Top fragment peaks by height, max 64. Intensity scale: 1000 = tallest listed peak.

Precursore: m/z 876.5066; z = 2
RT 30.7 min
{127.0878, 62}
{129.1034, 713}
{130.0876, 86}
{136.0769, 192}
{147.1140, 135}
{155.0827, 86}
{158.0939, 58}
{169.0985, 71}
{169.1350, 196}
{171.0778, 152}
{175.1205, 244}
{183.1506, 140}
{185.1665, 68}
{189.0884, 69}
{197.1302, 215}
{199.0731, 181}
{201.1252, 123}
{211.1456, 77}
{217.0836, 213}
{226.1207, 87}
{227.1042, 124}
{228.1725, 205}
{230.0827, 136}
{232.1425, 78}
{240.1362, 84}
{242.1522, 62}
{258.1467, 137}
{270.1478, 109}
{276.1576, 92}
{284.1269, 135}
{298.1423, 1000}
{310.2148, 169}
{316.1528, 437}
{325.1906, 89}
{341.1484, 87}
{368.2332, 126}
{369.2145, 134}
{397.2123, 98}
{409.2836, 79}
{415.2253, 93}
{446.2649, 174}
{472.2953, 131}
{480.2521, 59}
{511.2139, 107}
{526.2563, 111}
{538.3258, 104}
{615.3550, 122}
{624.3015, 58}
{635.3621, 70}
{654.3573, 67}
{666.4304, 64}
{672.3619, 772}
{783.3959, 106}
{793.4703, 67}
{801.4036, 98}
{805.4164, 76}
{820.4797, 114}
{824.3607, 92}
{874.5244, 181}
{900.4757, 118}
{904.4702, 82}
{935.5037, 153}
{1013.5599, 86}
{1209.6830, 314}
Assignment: DTVVKPVIVEPEGIEK
ID confidence: high
Not ruled out: none in contention
Chemical formula: C79H134N18O26
Calculated mass: 1750.9717 Da
Mass error: +15.4 ppm
Matched intensity: 65%
Bond coverage: 11 of 15
Precursor neutral mass: 1750.999 Da
Order not shown by the fragments: D1-T2, P6-V7, P11-E12, G13-I14
Fragment matches: y1-H2O at 129.1034, y1-NH3 at 130.0876, y1 at 147.1140, PV-CO internal at 169.1350, a2 at 189.0884, PV internal at 197.1302, b2-H2O at 199.0731, TV internal at 201.1252, b2 at 217.0836, EP internal at 227.1042, VK internal at 228.1725, y2-H2O at 258.1467, y2 at 276.1576, PEG internal at 284.1269, b3-H2O at 298.1423, PVI internal at 310.2148, b3 at 316.1528, b4-H2O at 397.2123, PVIV internal at 409.2836, b4 at 415.2253, y4 at 446.2649, PEGIE internal at 526.2563, PVIVE internal at 538.3258, y6-H2O at 654.3573, y6 at 672.3619, y7-H2O at 783.3959, y7 at 801.4036, y8 at 900.4757, y9 at 1013.5599, y11 at 1209.6830

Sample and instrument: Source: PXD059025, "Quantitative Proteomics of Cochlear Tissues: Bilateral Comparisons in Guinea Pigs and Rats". Species listed for the study: Rattus norvegicus and Cavia porcellus. The sample: run type: fraction series; material: cochlea (whole tissue); health: healthy; extract: SDS-PAGE in-gel trypsin digest; fraction: gel slice 2. Protease for the digest: trypsin. Instrument = Q Exactive; fragmentation = HCD.